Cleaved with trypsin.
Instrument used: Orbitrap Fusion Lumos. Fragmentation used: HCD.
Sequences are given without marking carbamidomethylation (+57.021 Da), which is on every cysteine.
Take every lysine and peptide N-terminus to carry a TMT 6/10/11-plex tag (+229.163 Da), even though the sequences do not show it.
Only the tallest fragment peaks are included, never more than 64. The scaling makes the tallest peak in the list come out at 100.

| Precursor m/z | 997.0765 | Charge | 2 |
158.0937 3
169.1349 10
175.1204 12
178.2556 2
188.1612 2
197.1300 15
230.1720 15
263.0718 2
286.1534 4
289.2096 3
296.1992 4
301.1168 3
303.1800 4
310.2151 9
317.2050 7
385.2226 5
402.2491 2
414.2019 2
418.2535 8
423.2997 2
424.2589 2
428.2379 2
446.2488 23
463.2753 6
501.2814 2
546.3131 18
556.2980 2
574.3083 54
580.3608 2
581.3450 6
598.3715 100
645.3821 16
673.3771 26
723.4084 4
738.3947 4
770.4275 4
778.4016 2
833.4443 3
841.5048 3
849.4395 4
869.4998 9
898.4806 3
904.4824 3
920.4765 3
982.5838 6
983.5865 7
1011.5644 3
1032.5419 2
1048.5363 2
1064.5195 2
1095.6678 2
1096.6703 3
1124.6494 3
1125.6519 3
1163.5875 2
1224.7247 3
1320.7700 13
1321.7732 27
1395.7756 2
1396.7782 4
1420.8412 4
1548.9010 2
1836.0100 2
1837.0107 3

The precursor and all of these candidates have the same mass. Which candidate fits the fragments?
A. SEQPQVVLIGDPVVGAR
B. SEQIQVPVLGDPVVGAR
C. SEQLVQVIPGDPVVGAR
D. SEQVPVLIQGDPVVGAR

Chosen: D (SEQVPVLIQGDPVVGAR). Totals of matched b and y ions: 11 for A, 11 for B, 9 for C and 17 for D.

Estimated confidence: 99%
Assignments: 175.1204 is y1 | 303.1800 is y3 | 402.2491 is y4 | 598.3715 is y6 | 898.4806 is y9 | 1011.5644 is y10 | 1124.6494 is y11 | 1320.7700 is y13 | 317.2050 is b1 | 446.2488 is b2 | 574.3083 is b3 | 673.3771 is b4 | 770.4275 is b5 | 869.4998 is b6 | 982.5838 is b7 | 1095.6678 is b8 | 1395.7756 is b11 | 158.0937 is y1-NH3 | 286.1534 is y3-NH3 | 385.2226 is y4-NH3 | 581.3450 is y6-NH3 | 428.2379 is b2-H2O | 556.2980 is b3-H2O | 289.2096 is a1 | 418.2535 is a2 | 546.3131 is a3 | 645.3821 is a4 | 841.5048 is a6 | 169.1349 is int(VP-CO) | 197.1300 is int(VP) | 296.1992 is int(VPV) | 301.1168 is int(QGD) | 310.2151 is int(PVL) | 414.2019 is int(IQGD) | 423.2997 is int(PVLI) | 424.2589 is int(QVPV) | 230.1720 is intact tag | 983.5865 is b7 isotope | 1096.6703 is b8 isotope | 1125.6519 is y11 isotope | 1396.7782 is b11 isotope